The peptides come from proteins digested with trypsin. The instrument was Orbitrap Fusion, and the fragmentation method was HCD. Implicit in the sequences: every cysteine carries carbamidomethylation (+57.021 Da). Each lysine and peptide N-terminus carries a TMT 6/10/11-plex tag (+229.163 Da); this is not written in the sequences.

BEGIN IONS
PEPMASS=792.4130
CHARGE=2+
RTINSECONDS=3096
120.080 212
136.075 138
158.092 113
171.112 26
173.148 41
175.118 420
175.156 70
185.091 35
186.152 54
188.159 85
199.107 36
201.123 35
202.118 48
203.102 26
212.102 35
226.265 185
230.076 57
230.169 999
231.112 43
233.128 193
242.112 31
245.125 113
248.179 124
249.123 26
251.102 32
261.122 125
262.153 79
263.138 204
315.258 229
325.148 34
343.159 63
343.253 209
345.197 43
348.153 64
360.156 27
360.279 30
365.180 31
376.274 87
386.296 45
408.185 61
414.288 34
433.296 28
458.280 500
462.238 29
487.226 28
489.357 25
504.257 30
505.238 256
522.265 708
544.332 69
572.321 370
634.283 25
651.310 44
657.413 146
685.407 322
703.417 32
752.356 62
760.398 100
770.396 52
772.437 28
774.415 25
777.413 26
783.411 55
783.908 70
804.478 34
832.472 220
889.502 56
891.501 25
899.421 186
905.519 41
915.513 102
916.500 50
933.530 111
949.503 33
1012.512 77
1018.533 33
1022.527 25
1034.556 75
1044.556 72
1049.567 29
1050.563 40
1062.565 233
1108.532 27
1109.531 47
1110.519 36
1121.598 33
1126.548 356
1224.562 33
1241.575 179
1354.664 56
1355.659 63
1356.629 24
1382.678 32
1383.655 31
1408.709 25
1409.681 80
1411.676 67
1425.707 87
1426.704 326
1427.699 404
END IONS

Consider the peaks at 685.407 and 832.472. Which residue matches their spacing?
The residue mass of phenylalanine (F) is 147.068, which matches the gap of 147.065.

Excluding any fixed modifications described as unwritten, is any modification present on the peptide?
No reportable modification.

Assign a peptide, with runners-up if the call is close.
IDNIFTEPYSR
Certainty: 99%

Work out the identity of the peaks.
175.12  y1 +R
262.15  y2 +S
522.27  y4 +PY
651.31  y5 +E
752.36  y6 +T
899.42  y7 +F
1012.51  y8 +I
1126.55  y9 +N
1241.58  y10 +D
343.25  b1 +I
458.28  b2 +D
572.32  b3 +N
685.41  b4 +I
832.47  b5 +F
933.53  b6 +T
1062.57  b7 +E
158.09  y1-NH3
245.13  y2-NH3
408.19  y3-NH3
504.26  y4-H2O
505.24  y4-NH3
634.28  y5-NH3
1108.53  y9-H2O
1109.53  y9-NH3
1224.56  y10-NH3
915.51  b6-H2O
916.50  b6-NH3
1044.56  b7-H2O
315.26  a1
544.33  a3
657.41  a4
804.48  a5
783.41  parent-H2O++
783.91  parent-NH3++
230.08  int. DN
231.11  int. FT-H2O
233.13  int. PY-CO
249.12  int. FT
251.10  int. YS
261.12  int. PY
343.16  int. DNI
348.15  int. PYS
120.08  immonium F
136.08  immonium Y
230.17  tag ion

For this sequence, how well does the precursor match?
Calculation gives m/z 792.4170, hence an error of -5.0 ppm.

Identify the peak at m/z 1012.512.
The peak at m/z 1012.512 is y8: the last 8 residues (IFTEPYSR), charge 1+.

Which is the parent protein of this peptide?
Zinc finger MYM-type protein 4 (ZMYM4, Q5VZL5), residues 1324 to 1334.